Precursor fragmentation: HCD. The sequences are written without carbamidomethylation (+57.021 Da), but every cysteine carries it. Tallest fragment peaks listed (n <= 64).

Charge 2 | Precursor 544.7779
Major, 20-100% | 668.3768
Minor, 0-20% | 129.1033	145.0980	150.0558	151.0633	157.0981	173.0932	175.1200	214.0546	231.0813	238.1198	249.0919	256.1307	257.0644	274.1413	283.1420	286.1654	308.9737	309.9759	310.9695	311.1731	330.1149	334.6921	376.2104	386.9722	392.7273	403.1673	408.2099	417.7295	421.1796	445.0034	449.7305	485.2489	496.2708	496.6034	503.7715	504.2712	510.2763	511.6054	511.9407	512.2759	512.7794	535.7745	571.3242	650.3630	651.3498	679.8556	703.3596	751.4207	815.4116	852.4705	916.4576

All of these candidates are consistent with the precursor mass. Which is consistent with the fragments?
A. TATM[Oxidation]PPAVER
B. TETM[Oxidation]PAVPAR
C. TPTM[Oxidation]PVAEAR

Option: A; peptide: TATM[Oxidation]PPAVER. Per candidate, the matched b and y ions number 11 for A, 1 for B and 1 for C.

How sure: 0.99
Peak assignments: 175.1200: y1; 571.3242: y5; 286.1654: y5²⁺; 668.3768: y6; 334.6921: y6²⁺; 815.4116: y7; 408.2099: y7²⁺; 916.4576: y8; 173.0932: b2; 274.1413: b3; 421.1796: b4; 650.3630: y6-H2O; 651.3498: y6-NH3; 376.2104: y7-CH4SO²⁺; 449.7305: y8-H2O²⁺; 485.2489: y9-H2O²⁺; 256.1307: b3-H2O; 403.1673: b4-H2O; 145.0980: a2; 512.7794: precursor-CH4SO²⁺; 535.7745: precursor-H2O²⁺; 231.0813: internal-TM[Oxidation]-H2O; 249.0919: internal-TM[Oxidation]